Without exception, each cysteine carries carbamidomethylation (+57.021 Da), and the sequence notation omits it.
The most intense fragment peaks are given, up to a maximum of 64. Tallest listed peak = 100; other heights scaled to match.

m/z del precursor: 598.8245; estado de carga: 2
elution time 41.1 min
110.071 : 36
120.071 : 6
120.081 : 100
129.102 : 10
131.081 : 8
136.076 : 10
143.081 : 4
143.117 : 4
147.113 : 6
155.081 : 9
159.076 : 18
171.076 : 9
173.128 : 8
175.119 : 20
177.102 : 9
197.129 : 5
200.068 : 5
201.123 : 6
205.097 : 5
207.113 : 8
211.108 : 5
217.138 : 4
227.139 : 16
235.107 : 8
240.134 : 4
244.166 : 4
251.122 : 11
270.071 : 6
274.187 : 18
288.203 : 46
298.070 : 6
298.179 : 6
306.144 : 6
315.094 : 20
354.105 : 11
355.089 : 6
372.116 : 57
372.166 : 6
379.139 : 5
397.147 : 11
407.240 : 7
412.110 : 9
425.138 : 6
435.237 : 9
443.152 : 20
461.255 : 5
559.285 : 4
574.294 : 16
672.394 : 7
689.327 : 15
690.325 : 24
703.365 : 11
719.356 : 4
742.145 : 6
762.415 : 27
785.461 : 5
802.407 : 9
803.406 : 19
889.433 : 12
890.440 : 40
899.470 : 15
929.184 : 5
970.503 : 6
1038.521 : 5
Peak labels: y1 +R = 175.119; y2 +V = 274.187; y6 = 762.415; y7 +H = 899.470; y8 +A = 970.503; b2 +[Formyl]-VV = 227.139; b3 +A = 298.179; b4 +H = 435.237; a4 = 407.240; immonium H = 110.071; immonium Y = 136.076
Candidate: [Formyl]-VVAHYPVEVR
Confidence in the match: 0.85
Modified residues: formylation on the N-terminus
Molecular formula: C55H85N15O15
Error: -0.4 ppm
Taxon: Mus musculus

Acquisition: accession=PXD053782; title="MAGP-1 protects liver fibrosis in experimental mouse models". Sample origin: Mus musculus. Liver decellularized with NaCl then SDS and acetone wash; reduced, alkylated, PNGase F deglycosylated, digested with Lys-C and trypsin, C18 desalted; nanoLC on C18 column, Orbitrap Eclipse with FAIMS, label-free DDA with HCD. Sample details: material: liver extracellular matrix scaffold; genotype: wild type (Mfap2+/+ littermate); treatment: carbon tetrachloride (CCl4) injection; time: 8 weeks of CCl4; extract: decellularized insoluble matrix, in-solution digest. The enzyme used for digestion was trypsin. Precursors were fragmented using HCD.